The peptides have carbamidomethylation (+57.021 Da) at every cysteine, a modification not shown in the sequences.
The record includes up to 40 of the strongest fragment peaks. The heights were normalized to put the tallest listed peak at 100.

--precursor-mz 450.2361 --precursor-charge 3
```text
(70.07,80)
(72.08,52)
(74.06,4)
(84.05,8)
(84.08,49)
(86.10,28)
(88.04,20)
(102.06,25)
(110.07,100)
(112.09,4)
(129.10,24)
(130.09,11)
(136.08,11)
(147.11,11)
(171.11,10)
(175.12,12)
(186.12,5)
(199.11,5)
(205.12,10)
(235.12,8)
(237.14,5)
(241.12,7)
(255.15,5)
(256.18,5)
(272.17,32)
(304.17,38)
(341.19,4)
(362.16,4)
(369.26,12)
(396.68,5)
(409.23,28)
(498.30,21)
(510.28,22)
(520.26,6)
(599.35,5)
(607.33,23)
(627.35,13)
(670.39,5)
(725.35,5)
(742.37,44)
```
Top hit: RVIEEDPTHPR, probability 99%
Formula: C57H93N19O19
Calculated monoisotopic mass: 1347.6895 Da
Bond coverage: 9 of 10
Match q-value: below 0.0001
Neutral mass: 1347.686 Da
Stretches of unproven order: R1-V2
Explained peaks: immonium P 70.07, immonium V 72.08, immonium T 74.06, immonium E-H2O 84.05, immonium L/I 86.10, immonium D 88.04, immonium E 102.06, immonium H 110.07, immonium R-NH3 112.09, internal-PT-CO 171.11, y1 175.12, internal-PT 199.11, y3++ 205.12, internal-HP 235.12, y2-NH3 255.15, b2 256.18, y2 272.17, y5++ 304.17, b3 369.26, y3 409.23, b4 498.30, y4 510.28, a5 599.35, y5 607.33, b5 627.35, b6-NH3 725.35, b6 742.37

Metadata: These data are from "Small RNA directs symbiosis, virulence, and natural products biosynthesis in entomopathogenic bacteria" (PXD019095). The analysed material came from Photorhabdus laumondii. Digestion enzyme: trypsin. Which instrument? Q Exactive.